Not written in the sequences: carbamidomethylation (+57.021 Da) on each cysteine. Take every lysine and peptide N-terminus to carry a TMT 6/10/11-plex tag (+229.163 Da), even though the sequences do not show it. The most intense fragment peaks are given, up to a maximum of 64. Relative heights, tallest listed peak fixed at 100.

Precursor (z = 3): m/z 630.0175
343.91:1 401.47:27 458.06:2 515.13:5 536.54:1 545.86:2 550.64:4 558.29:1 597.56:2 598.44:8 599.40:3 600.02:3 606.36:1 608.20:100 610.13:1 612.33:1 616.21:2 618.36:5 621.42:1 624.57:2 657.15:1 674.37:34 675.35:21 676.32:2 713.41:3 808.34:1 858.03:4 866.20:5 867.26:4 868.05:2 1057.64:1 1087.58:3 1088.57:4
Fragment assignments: y5 at 674.37, y9 at 1087.58, b3(2+) at 401.47, b5(2+) at 515.13, b6(2+) at 550.64, b7(2+) at 608.20
Interpretation: KVDLNADPLCER - 0.99
Calculated mass: 1887.0290 Da
Intensity explained: 67%
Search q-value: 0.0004
From protein: Breast cancer type 1 susceptibility protein (BRCA1, P38398)
Location: 339-350
Measured neutral mass: 1887.031 Da
Order not shown by the fragments: K1-D3, L4-N5, P8-R12

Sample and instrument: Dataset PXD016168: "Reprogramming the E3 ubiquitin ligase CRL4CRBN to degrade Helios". The sample derives from Homo sapiens. Recorded for this sample: run type: fraction series; strain: Jurkat; material: cells; health: T-cell acute lymphoblastic leukemia cell line; time: 4 hours; tmt channels: vehicle (DMSO) x3, ALV1 1 µM, ALV2 1 µM; fraction: 10. Digested with trypsin. MS2 spectra: CID, acquired on Orbitrap Fusion Lumos. Expect fragment mass errors of up to 0.5 m/z.